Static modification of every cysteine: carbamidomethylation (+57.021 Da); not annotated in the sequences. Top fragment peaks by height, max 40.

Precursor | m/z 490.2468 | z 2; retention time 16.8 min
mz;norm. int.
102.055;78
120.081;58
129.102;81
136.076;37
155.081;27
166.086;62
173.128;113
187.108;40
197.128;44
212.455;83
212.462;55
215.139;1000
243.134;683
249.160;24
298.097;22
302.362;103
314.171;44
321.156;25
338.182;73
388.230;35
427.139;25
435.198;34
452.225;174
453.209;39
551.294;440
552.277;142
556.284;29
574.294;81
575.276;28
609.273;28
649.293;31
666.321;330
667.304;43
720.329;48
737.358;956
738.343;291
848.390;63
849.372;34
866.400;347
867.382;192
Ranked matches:
- IEADVNRY (confidence 99%)
Calculated monoisotopic mass: 978.4771 Da
Share of listed intensity explained: 73%
Bonds covered: 6 of 7
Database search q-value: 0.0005
Precursor neutral mass: 978.479 Da
Cleavage: one end was not made by the enzyme
Annotated peaks:
m/z 215.139: a2
m/z 737.358: y6
m/z 243.134: b2
m/z 551.294: y4
m/z 866.400: y7
m/z 666.321: y5
m/z 452.225: y3
m/z 102.055: imm E
m/z 338.182: y2
m/z 848.390: y7-H2O
m/z 720.329: y6-NH3
m/z 314.171: b3
m/z 136.076: imm Y
m/z 435.198: y3-NH3
m/z 849.372: y7-NH3
m/z 649.293: y5-NH3
m/z 321.156: y2-NH3

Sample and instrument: In terms of species, the sample is from Legionella pneumophila. Enzyme: trypsin. Recorded with HCD fragmentation (instrument: Q Exactive).